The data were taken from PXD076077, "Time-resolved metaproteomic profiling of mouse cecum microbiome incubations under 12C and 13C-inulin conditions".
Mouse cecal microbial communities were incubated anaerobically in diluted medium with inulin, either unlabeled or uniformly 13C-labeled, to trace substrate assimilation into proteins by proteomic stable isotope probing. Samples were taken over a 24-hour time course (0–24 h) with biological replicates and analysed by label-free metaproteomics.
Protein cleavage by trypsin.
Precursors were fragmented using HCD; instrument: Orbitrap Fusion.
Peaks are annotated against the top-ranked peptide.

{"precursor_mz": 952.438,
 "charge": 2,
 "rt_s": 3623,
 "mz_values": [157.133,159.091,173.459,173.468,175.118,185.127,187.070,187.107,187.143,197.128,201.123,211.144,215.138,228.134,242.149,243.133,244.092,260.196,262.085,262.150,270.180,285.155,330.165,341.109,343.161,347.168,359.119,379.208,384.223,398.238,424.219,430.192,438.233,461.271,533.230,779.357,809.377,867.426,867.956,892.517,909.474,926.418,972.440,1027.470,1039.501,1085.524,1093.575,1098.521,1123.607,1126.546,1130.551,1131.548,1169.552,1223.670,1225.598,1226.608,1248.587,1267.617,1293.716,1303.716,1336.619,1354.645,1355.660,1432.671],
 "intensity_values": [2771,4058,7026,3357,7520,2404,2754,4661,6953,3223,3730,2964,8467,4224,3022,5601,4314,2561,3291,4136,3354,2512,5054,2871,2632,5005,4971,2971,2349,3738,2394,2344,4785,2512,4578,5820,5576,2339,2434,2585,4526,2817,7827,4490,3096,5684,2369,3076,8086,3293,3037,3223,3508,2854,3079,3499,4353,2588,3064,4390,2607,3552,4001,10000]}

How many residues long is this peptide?
The peptide has 16 residues.

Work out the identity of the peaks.
y1 at 175.118 | y3 at 347.168 | y5 at 533.230 | y7 at 809.377 | y8 at 972.440 | y9 at 1085.524 | y10 at 1248.587 | y12 at 1432.671 | b2 at 243.133 | a2 at 215.138 | a3 at 330.165 | internal GEG at 244.092 | internal EDN-H2O at 341.109 | internal EDN at 359.119

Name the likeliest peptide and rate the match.
LEDNPSYLYYLGEGDR, probability 0.99

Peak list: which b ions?
b2.

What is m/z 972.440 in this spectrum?
The signal at m/z 972.440 is annotated y8: the last 8 residues (YYLGEGDR), charge 1+.

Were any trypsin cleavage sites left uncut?
No site was missed.